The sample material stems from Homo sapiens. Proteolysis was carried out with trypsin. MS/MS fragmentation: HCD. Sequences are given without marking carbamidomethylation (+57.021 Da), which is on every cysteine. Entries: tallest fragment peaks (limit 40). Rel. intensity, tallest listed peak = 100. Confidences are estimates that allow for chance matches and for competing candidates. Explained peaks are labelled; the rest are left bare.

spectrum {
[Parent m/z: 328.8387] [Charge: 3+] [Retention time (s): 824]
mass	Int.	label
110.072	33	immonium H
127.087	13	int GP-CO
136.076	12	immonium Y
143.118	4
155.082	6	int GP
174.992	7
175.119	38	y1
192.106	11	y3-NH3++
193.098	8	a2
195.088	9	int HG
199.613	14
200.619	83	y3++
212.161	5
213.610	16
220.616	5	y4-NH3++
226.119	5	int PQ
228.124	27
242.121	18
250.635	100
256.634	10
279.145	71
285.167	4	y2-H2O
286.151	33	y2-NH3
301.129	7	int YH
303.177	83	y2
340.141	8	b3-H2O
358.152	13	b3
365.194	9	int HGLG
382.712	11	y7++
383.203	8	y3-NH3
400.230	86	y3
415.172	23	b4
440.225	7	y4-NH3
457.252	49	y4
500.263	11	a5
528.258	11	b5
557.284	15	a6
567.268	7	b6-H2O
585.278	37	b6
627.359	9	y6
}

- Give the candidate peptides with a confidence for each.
  GYHGLGPQR
Certainty: secure, 99%

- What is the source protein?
  E2F-associated phosphoprotein (EAPP, Q56P03), residues 157 to 165.

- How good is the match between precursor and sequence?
  Since the calculated m/z is 328.8385, the error works out to +0.6 ppm.